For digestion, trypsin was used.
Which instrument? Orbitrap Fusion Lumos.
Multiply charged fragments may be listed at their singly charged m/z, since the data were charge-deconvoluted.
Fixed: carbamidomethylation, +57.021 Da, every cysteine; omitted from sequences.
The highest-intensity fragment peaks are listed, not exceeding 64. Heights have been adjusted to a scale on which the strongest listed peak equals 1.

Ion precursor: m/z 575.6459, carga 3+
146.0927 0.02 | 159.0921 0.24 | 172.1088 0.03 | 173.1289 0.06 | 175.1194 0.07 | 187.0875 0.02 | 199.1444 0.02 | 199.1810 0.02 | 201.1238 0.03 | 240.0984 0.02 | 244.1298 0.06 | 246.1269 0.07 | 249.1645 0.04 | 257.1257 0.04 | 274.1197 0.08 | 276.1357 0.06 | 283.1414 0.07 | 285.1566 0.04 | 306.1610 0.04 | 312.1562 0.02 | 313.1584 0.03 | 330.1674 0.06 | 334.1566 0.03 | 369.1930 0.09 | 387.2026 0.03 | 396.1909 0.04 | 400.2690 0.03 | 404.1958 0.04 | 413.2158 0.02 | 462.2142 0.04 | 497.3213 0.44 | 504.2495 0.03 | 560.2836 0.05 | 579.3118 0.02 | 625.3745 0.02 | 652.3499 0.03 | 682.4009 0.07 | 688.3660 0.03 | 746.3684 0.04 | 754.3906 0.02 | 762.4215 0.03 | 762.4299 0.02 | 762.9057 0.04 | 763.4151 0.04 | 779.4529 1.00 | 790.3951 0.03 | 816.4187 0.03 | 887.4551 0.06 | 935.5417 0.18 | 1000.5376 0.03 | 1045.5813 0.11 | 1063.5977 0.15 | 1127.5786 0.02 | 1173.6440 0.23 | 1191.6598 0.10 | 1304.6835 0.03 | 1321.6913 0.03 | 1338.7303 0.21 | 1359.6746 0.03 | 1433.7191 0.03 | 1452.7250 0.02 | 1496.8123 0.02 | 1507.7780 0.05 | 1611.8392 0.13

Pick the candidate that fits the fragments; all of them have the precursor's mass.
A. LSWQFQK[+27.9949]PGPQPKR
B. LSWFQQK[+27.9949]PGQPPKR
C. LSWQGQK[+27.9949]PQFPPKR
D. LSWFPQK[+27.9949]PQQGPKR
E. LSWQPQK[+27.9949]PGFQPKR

B. How many b and y ions does each candidate match? 13 for A, 16 for B, 9 for C, 8 for D and 7 for E.

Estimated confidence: highly likely
Peak assignments: 159.0921 -> W immonium; 173.1289 -> a2; 175.1194 -> y1; 201.1238 -> b2; 249.1645 -> y4++; 257.1257 -> internal QQ; 274.1197 -> internal SW; 276.1357 -> internal FQ; 283.1414 -> internal PGQ; 285.1566 -> internal QK[+27.9949]; 306.1610 -> internal WF-CO; 334.1566 -> internal WF; 369.1930 -> b3-H2O; 387.2026 -> b3; 400.2690 -> y3; 404.1958 -> internal FQQ; 413.2158 -> internal QQK[+27.9949]; 462.2142 -> internal WFQ; 497.3213 -> y4; 560.2836 -> internal FQQK[+27.9949]; 625.3745 -> y5; 682.4009 -> y6; 754.3906 -> y12-NH3++; 762.4299 -> y7-NH3; 762.9057 -> y12++; 779.4529 -> y7; 790.3951 -> b6; 935.5417 -> y8; 1063.5977 -> y9; 1191.6598 -> y10; 1321.6913 -> y11-NH3; 1338.7303 -> y11; 1507.7780 -> y12-NH3; 1611.8392 -> y13